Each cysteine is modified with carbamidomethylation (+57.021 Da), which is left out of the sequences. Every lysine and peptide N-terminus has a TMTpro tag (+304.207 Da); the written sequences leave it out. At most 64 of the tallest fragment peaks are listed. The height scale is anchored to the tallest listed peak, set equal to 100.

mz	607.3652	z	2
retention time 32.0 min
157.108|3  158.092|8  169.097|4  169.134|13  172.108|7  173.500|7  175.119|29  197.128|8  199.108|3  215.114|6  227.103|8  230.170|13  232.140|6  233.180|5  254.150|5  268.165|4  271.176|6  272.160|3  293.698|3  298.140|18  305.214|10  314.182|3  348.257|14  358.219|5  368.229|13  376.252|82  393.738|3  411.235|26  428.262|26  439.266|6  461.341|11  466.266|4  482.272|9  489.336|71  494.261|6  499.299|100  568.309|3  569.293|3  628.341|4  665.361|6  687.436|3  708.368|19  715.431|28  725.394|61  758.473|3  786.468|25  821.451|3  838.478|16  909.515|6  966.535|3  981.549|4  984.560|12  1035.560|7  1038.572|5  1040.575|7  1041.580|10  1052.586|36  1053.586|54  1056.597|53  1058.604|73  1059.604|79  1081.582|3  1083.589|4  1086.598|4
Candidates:
* AIPEAPVGR (99%)
Monoisotopic mass: 1212.7151 Da
Backbone bonds with an ion: 7 of 8
Species: Rattus norvegicus
Precursor neutral mass: 1212.716 Da
Order not fixed by the main ion series: P6-V7
Peaks accounted for: y5 at 499.30 | b1 at 376.25 | b2 at 489.34 | y7 at 725.39 | y1 at 175.12 | b4 at 715.43 | y4-NH3 at 411.24 | y4 at 428.26 | b5 at 786.47 | y7-NH3 at 708.37 | int. PEA at 298.14 | y8 at 838.48 | a1 at 348.26 | int. PV-CO at 169.13 | a2 at 461.34 | intact tag at 305.21 | y5-NH3 at 482.27 | int. PV at 197.13 | int. PE at 227.10 | y1-NH3 at 158.09 | y2-NH3 at 215.11 | int. PEAPV at 494.26 | y2 at 232.14 | int. PVG at 254.15 | y6 at 628.34 | int. APV at 268.17 | int. AP at 169.10 | a4 at 687.44 | int. PE-CO at 199.11 | a5 at 758.47 | y3-NH3 at 314.18 | y8-NH3 at 821.45 | y1-H2O at 157.11

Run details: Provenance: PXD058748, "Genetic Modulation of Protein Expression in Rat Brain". The sample comes from Rattus norvegicus. Experimental condition: material: whole brain. The sample was digested using trypsin. Mass spectrometer: Orbitrap Fusion. Fragmentation method: HCD.